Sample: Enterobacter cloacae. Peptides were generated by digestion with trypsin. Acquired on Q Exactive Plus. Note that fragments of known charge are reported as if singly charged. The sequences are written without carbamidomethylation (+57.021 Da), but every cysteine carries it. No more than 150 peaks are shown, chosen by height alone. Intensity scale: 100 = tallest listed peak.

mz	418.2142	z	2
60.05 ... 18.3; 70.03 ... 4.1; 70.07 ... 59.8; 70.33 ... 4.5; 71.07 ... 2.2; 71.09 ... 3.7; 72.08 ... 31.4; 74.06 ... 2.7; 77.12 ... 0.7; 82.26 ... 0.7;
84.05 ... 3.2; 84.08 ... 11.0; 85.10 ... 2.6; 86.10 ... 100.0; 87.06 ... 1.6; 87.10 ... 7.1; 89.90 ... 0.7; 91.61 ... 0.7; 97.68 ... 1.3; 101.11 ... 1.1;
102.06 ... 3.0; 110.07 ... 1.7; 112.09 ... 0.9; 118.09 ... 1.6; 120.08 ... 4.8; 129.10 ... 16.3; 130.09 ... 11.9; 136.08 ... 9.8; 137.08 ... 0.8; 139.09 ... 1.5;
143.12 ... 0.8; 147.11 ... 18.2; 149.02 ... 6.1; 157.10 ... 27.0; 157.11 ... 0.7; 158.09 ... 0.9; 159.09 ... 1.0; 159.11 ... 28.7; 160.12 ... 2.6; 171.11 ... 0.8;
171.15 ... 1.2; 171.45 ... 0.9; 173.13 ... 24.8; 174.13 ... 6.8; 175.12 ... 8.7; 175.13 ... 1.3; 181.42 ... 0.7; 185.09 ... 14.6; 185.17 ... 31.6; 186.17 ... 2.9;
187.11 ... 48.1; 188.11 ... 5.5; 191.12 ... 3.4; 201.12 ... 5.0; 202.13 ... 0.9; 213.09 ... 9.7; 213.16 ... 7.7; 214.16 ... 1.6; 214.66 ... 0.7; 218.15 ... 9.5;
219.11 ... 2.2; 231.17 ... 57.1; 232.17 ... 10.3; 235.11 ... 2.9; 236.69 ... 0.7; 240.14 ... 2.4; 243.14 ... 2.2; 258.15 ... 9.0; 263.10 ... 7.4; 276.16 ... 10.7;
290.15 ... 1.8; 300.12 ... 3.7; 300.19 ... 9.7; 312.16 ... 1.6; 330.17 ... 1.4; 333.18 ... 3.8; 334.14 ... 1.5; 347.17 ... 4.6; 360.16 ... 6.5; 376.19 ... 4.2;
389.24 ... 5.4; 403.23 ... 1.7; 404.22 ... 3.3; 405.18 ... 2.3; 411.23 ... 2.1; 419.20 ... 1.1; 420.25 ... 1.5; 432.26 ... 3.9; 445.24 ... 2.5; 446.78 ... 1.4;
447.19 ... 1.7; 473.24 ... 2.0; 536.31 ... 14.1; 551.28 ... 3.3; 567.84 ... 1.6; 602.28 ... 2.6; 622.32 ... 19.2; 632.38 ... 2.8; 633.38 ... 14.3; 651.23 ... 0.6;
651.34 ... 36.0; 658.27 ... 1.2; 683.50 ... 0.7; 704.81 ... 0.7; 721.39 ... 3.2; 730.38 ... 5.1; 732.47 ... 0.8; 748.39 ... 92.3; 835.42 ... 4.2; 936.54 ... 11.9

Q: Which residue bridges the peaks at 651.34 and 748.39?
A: Taking the difference yields 97.05, in agreement with proline (P), residue mass 97.05.

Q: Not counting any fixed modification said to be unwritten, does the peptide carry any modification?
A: Negative.

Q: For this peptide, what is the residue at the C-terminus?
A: Lysine, written K.

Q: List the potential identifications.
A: SPDFLEK [confident, 99%]

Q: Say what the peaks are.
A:
147.11 → y1
276.16 → y2
389.24 → y3
536.31 → y4
651.34 → y5
748.39 → y6
185.09 → b2
300.12 → b3
447.19 → b4
129.10 → y1-H2O
130.09 → y1-NH3
258.15 → y2-H2O
730.38 → y6-H2O
60.05 → a1
157.10 → a2
419.20 → a4
835.42 → p
213.09 → int(PD)
235.11 → int(DF-CO)
243.14 → int(LE)
263.10 → int(DF)
360.16 → int(PDF)
376.19 → int(DFL)
473.24 → int(PDFL)
602.28 → int(PDFLE)
70.07 → Imm-P
84.05 → Imm-E-H2O
84.08 → Imm-K-NH3
86.10 → Imm-L/I
101.11 → Imm-K
102.06 → Imm-E
120.08 → Imm-F
71.07 → Imm-P+i
87.10 → Imm-L/I+i

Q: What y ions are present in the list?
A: y1, y2, y3, y4, y5 and y6.

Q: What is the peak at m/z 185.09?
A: The peak at m/z 185.09 is assigned to b2, which represents the first 2 residues (SP), charge 1+.

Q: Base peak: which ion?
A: Ion Imm-L/I is the peak at m/z 86.10: the immonium ion of leucine or isoleucine.